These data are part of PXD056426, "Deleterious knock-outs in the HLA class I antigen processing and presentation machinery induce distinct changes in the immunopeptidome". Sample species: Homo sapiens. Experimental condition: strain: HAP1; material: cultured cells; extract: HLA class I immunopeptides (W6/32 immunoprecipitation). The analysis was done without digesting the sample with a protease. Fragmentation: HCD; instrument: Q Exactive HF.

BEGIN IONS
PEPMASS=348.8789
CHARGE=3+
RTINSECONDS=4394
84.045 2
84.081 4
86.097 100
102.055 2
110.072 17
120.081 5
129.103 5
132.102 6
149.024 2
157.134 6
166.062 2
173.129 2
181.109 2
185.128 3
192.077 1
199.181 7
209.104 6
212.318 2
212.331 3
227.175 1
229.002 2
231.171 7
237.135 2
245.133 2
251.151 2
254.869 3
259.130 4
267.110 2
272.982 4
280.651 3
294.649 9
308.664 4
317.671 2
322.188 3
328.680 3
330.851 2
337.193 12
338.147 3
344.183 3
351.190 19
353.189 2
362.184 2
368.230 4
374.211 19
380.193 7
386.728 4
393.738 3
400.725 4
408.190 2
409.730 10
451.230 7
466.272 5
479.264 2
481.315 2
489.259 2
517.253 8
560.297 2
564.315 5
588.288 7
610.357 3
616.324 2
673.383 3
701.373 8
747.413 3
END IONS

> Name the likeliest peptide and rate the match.
  ILAHEIHVL [0.99]

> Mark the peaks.
y1+ (132.102), y2+ (231.171), y3+ (368.230), y4+ (481.315), y5+ (610.357), y6+ (747.413), y6++ (374.211), y7++ (409.730), y8++ (466.272), b2+ (227.175), b5+ (564.315), y7-H2O++ (400.725), a2+ (199.181), int. LA-CO (157.134), int. AH-CO (181.109), int. LA (185.128), int. AH (209.104), int. HV (237.135), int. IH (251.151), int. HE (267.110), int. LAH (322.188), int. AHE (338.147), int. HEI-H2O (362.184), int. HEI (380.193), int. LAHE (451.230), int. EIHV (479.264), int. HEIH (517.253), imm(E-H2O) (84.045), imm(L/I) (86.097), imm(E) (102.055), imm(H) (110.072)

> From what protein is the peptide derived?
Serum paraoxonase/arylesterase 2 (PON2, Q15165), residues 239 to 247.

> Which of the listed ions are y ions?
y1, y2, y3, y4, y5, y6, y7 and y8.

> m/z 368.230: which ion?
The peak at m/z 368.230 is y3+: the last 3 residues (HVL), charge 1+.

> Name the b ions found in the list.
b2 and b5.